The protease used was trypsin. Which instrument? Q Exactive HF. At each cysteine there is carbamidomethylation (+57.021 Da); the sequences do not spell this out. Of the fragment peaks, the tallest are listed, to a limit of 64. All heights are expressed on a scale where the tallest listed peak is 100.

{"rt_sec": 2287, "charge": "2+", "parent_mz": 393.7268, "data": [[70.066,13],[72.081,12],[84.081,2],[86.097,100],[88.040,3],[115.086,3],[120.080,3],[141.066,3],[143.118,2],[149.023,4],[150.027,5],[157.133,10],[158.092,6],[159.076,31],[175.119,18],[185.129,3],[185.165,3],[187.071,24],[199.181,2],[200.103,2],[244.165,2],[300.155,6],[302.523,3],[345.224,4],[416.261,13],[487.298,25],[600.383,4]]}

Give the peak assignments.
m/z 175.119: y1
m/z 345.224: y3
m/z 416.261: y4
m/z 487.298: y5
m/z 600.383: y6
m/z 187.071: b2
m/z 300.155: b3
m/z 158.092: y1-NH3
m/z 88.040: a1
m/z 159.076: a2
m/z 157.133: internal-AL-CO
m/z 185.129: internal-AL
m/z 200.103: internal-AAG
m/z 86.097: Imm-L/I

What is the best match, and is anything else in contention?
1. DALAAGLR (near certain, 99%)

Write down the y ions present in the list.
y1, y3, y4, y5 and y6.

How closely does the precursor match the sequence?
Theoretical m/z = 393.7271, thus error = -0.6 ppm.

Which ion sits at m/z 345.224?
The peak at m/z 345.224 is the ion y3, which here means the last 3 residues (GLR), charge 1+.

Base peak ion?
m/z 86.097 is Imm-L/I: the immonium ion of leucine or isoleucine.